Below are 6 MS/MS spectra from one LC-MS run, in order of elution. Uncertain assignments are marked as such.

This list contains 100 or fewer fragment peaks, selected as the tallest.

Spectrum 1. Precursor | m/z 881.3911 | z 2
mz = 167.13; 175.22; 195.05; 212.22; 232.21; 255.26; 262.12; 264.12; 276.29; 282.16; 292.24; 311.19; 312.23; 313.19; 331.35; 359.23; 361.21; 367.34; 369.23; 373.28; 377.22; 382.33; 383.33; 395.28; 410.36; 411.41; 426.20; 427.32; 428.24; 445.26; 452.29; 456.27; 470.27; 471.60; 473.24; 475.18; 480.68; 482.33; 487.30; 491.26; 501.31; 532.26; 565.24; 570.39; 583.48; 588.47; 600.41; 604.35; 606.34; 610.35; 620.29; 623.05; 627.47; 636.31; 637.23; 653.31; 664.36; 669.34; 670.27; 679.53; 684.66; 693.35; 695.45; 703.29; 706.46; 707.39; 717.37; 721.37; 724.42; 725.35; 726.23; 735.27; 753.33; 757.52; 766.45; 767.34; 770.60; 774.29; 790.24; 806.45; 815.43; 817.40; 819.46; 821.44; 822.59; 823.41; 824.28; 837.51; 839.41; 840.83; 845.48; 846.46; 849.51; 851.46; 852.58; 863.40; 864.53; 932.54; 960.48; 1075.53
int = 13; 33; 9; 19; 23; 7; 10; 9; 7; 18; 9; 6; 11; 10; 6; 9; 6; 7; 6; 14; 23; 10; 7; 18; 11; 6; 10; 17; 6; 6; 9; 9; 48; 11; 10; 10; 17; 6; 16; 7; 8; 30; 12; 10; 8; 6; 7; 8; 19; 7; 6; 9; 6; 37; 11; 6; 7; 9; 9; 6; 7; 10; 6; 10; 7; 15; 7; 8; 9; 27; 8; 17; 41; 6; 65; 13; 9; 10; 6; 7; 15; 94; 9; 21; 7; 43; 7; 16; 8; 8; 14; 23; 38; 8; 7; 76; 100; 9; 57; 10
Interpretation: unassigned
Measured neutral mass: 1760.768 Da

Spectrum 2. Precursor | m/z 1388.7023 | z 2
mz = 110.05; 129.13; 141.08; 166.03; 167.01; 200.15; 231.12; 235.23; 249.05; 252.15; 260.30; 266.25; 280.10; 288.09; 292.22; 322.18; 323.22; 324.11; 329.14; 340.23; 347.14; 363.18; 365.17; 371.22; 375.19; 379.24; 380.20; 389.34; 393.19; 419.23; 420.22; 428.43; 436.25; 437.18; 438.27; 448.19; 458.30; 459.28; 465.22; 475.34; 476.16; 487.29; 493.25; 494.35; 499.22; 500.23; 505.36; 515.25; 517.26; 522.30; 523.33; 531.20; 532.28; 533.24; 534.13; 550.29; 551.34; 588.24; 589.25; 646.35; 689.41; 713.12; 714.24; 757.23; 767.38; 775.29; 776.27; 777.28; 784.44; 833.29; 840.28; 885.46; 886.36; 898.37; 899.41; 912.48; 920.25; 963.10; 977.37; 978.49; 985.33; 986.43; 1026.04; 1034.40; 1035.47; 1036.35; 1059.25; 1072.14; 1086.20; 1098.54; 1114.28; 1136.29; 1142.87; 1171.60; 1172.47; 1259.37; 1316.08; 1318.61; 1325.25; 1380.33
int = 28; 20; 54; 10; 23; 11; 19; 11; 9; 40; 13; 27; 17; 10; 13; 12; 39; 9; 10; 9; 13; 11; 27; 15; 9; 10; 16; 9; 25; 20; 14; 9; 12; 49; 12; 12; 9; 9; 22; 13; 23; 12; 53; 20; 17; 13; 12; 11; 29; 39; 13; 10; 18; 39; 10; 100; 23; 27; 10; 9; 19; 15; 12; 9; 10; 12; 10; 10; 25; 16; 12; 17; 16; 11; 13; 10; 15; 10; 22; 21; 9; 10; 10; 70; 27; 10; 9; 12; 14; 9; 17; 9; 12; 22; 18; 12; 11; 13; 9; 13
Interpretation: KH[+57.0215]NLPHNSLNFVFHGGSGSTAQEIK
Assignment confidence: low, 50%
Runners-up: K[+57.0215]HNLPHNSLNFVFHGGSGSTAQEIK - very low, 15%; KHNLPH[+57.0215]NSLNFVFHGGSGSTAQEIK - very low, 5%; something else - very low, 30%
Too few site-determining ions to place the modification firmly.
Measured neutral mass: 2775.390 Da
Ion assignments (first sequence): 260.30 y(2) +IK; 389.34 y(3) +E; 517.26 y(4) +Q; 588.24 y(5) +A; 689.41 y(6) +T; 833.29 y(8) +GS; 920.25 y(9) +S; 977.37 y(10) +G; 1034.40 y(11) +G; 1171.60 y(12) +H; 1318.61 y(13) +F; 323.22 b(2) +KH[+57.0215]; 437.18 b(3) +N; 550.29 b(4) +L; 784.44 b(6) +PH; 898.37 b(7) +N; 985.33 b(8) +S; 1098.54 b(9) +L; 129.13 y(1)-H2O; 371.22 y(3)-H2O; 499.22 y(4)-H2O; 419.23 b(3)-H2O; 532.28 b(4)-H2O; 533.24 b(4)-NH3; 767.38 b(6)-NH3; 522.30 a(4); 110.05 imm H; 438.27 b(3) M+1; 534.13 b(4)-NH3 M+1; 551.34 b(4) M+1; 589.25 y(5) M+1; 1035.47 y(11) M+1; 1172.47 y(12) M+1

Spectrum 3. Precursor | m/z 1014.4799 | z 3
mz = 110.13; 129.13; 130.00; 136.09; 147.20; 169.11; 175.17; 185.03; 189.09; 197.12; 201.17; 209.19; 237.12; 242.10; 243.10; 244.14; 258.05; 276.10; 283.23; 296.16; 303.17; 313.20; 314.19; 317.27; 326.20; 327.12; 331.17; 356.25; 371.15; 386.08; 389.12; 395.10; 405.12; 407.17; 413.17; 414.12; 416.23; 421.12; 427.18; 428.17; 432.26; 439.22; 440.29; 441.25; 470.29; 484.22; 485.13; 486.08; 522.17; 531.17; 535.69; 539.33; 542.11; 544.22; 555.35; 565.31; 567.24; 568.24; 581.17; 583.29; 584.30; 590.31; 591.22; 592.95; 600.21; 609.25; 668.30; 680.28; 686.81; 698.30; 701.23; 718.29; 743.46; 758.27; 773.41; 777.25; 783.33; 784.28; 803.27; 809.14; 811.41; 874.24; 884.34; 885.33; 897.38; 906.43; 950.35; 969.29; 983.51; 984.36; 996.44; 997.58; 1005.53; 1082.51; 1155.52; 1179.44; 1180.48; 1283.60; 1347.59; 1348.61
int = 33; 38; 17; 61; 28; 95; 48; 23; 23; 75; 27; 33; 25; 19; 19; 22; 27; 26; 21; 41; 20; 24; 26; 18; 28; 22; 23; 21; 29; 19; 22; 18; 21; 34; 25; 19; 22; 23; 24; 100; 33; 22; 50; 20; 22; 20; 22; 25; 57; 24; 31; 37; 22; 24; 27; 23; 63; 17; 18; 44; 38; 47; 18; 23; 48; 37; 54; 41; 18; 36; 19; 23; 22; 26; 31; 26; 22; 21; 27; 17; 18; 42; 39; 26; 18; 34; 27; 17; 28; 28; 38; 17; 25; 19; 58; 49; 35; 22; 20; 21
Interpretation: RVGN[+0.9840]GDTGPNTGGMGAYSPAPVVTDEVHQR as its M+1 isotope
Assignment confidence: high, 90%
Runners-up: none found
Matched intensity: 34%; Backbone bonds with an ion: 21 of 29; Measured neutral mass: 3040.418 Da (M+1 peak)
Ion assignments: 175.17 y(1) +R; 303.17 y(2) +Q; 440.29 y(3) +H; 539.33 y(4) +V; 668.30 y(5) +E; 783.33 y(6) +D; 884.34 y(7) +T; 983.51 y(8) +V; 1082.51 y(9) +V; 1179.44 y(10) +P; 590.31 y(10) 2+; 1347.59 y(12) +PA; 313.20 b(3) +RVG; 428.17 b(4) +N[+0.9840]; 485.13 b(5) +G; 243.10 b(5) 2+; 600.21 b(6) +D; 701.23 b(7) +T; 758.27 b(8) +G; 969.29 b(10) +PN; 535.69 b(11) 2+ +T; 592.95 b(13) 2+ +GG; 686.81 b(15) 2+ +MG; 129.13 a(1); 110.13 imm H; 136.09 imm Y; 441.25 y(3) M+1; 885.33 y(7) M+1; 1180.48 y(10) M+1; 1348.61 y(12) M+1

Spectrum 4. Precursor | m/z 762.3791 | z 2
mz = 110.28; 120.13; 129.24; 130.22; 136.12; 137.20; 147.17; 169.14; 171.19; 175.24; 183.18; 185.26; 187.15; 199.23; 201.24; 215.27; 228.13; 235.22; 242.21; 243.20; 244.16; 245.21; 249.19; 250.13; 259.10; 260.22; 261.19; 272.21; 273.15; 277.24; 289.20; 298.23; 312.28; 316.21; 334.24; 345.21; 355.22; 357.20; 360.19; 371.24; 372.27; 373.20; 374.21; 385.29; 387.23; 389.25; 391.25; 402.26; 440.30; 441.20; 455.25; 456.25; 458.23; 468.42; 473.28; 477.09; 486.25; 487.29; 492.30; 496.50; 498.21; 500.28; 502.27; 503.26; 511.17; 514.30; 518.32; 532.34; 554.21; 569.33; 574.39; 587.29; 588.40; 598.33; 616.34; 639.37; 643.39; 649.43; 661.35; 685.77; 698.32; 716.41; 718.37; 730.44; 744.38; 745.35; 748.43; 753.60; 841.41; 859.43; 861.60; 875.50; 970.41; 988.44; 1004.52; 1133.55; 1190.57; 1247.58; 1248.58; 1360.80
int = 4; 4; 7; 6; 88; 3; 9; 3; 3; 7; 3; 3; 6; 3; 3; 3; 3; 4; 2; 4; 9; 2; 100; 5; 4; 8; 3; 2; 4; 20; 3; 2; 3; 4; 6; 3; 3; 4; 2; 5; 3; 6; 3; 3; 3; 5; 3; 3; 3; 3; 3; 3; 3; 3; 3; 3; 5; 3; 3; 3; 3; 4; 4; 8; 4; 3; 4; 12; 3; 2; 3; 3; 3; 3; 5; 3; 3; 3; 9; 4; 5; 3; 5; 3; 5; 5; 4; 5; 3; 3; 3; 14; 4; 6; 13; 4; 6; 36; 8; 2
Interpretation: YLGGEELTE[+14.0157]EEIK
Assignment confidence: low, 45%
Runners-up: YLGGEELTEE[+14.0157]EIK - low, 40%
Too few site-determining ions to place the modification firmly.
Measured neutral mass: 1522.744 Da
Ion assignments (first sequence): 147.17 y(1) +K; 260.22 y(2) +I; 389.25 y(3) +E; 518.32 y(4) +E; 661.35 y(5) +E[+14.0157]; 875.50 y(7) +LT; 1004.52 y(8) +E; 1133.55 y(9) +E; 1190.57 y(10) +G; 1247.58 y(11) +G; 1360.80 y(12) +L; 277.24 b(2) +YL; 334.24 b(3) +G; 391.25 b(4) +G; 649.43 b(6) +EE; 242.21 y(2)-H2O; 243.20 y(2)-NH3; 371.24 y(3)-H2O; 500.28 y(4)-H2O; 643.39 y(5)-H2O; 259.10 b(2)-H2O; 316.21 b(3)-H2O; 373.20 b(4)-H2O; 502.27 b(5)-H2O; 988.44 b(9)-H2O; 249.19 a(2); 492.30 a(5); 1248.58 y(11) M+1

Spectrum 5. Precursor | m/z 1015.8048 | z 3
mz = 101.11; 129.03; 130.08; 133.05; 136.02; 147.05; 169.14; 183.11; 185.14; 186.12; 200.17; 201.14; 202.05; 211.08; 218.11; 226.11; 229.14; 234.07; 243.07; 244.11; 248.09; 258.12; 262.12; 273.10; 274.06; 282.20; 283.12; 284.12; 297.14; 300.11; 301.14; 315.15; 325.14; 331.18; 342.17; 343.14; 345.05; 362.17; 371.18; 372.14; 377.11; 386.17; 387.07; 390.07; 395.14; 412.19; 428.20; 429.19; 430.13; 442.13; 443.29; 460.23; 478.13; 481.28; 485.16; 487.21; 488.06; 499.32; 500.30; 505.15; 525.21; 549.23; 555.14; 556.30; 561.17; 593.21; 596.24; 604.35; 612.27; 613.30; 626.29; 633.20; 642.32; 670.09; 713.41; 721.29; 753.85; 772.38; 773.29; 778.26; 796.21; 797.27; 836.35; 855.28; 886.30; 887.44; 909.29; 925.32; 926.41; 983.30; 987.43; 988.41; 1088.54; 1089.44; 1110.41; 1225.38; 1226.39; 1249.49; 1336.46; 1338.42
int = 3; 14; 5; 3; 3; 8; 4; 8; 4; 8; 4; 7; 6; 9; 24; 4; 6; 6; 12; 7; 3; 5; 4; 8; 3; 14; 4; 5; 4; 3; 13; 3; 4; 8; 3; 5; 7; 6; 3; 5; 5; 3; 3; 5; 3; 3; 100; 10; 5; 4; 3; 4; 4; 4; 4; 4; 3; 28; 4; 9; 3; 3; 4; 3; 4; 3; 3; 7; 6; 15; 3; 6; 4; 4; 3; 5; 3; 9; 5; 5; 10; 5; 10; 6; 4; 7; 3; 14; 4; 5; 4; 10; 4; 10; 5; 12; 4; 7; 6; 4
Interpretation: GANFDKYEGQDIVSNASC[+57.0215]TTN[+0.9840]C[+57.0215]LAPLAK
Assignment confidence: very high, 98%
Runners-up: none found
Matched intensity: 53%; Backbone bonds with an ion: 20 of 27; Measured neutral mass: 3044.393 Da
Ion assignments: 147.05 y(1) +K; 218.11 y(2) +A; 331.18 y(3) +L; 428.20 y(4) +P; 499.32 y(5) +A; 612.27 y(6) +L; 772.38 y(7) +C[+57.0215]; 887.44 y(8) +N[+0.9840]; 988.41 y(9) +T; 1089.44 y(10) +T; 1249.49 y(11) +C[+57.0215]; 129.03 b(2) +GA; 243.07 b(3) +N; 390.07 b(4) +F; 505.15 b(5) +D; 633.20 b(6) +K; 796.21 b(7) +Y; 925.32 b(8) +E; 1110.41 b(10) +GQ; 1225.38 b(11) +D; 613.30 b(11) 2+; 481.28 y(5)-H2O; 372.14 b(4)-H2O; 778.26 b(7)-H2O; 136.02 imm Y; 429.19 y(4) M+1; 500.30 y(5) M+1; 773.29 y(7) M+1; 797.27 b(7) M+1; 926.41 b(8) M+1; 1226.39 b(11) M+1

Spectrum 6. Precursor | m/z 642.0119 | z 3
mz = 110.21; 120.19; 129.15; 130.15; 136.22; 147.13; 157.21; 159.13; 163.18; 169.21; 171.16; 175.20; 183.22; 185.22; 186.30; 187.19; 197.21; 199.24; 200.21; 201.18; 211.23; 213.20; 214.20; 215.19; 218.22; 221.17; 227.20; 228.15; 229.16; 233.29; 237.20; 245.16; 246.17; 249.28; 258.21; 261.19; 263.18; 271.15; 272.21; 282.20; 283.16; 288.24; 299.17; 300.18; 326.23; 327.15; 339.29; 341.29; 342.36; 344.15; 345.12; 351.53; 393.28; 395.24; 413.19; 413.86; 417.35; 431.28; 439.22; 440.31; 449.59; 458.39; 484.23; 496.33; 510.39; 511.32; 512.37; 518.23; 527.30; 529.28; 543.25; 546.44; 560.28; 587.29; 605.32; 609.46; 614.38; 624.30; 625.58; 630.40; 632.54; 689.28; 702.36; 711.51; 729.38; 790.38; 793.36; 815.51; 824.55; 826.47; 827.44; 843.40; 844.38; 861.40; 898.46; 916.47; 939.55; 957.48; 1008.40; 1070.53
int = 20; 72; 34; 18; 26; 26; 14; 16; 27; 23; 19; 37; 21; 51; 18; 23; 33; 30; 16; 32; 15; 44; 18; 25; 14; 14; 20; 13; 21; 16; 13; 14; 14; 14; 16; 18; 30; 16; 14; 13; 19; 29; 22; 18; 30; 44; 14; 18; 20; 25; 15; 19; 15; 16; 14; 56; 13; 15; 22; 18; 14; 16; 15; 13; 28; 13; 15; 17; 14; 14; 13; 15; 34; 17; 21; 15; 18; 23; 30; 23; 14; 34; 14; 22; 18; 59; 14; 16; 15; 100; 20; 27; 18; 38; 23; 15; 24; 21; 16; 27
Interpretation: LPHVASPLTFATEEE[+14.0157]IR
Assignment confidence: low, 40%
Runners-up: LPHVASPLTFATEE[+14.0157]EIR - very low, 30%; LPHVASPLTFATE[+14.0157]EEIR - very low, 20%
Too few site-determining ions to place the modification firmly.
Measured neutral mass: 1923.014 Da
Ion assignments (first sequence): 175.20 y(1) +R; 288.24 y(2) +I; 431.28 y(3) +E[+14.0157]; 560.28 y(4) +E; 689.28 y(5) +E; 790.38 y(6) +T; 861.40 y(7) +A; 1008.40 y(8) +F; 518.23 b(5); 605.32 b(6) +S; 702.36 b(7) +P; 815.51 b(8) +L; 916.47 b(9) +T; 271.15 y(2)-NH3; 413.19 y(3)-H2O; 543.25 y(4)-NH3; 843.40 y(7)-H2O; 587.29 b(6)-H2O; 120.19 imm F

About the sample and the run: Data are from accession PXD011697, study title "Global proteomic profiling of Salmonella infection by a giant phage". The specimen is from Salmonella phage SPN3US. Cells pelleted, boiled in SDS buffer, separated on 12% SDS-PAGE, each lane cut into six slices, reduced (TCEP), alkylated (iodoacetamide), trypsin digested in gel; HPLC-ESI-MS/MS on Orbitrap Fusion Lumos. Sample details: material: cells; medium: M9CA medium with glucose. Cleaved with trypsin. The experiment used Orbitrap Fusion Lumos as its mass spectrometer. Fragments were measured at unit resolution, so match them within 0.5 m/z.